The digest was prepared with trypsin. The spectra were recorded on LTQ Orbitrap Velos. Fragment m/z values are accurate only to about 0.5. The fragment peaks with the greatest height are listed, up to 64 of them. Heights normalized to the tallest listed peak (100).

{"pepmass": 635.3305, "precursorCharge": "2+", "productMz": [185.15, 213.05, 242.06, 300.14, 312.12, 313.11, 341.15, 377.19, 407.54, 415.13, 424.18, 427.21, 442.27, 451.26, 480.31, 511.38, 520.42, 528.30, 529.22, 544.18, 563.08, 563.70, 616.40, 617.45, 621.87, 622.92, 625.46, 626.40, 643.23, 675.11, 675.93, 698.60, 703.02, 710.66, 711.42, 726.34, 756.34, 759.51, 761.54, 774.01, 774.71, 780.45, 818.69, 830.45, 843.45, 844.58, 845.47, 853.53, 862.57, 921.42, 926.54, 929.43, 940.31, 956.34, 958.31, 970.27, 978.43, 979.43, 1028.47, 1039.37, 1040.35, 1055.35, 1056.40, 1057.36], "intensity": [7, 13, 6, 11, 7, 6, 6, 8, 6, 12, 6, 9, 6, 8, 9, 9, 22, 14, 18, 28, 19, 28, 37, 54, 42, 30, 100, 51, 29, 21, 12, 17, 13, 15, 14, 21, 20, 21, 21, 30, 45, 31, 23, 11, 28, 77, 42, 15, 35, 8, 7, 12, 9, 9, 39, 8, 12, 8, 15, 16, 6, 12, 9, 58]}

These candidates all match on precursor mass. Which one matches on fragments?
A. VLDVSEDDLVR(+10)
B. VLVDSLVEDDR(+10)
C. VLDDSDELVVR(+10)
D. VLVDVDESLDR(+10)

B = VLVDSLVEDDR(+10).

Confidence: 99%
Fragment matches:
m/z 213.05: b2
m/z 300.14: y2
m/z 312.12: b3
m/z 415.13: y3
m/z 427.21: b4
m/z 529.22: y9 2+
m/z 544.18: y4
m/z 643.23: y5
m/z 726.34: b7
m/z 756.34: y6
m/z 843.45: y7
m/z 958.31: y8
m/z 1057.36: y9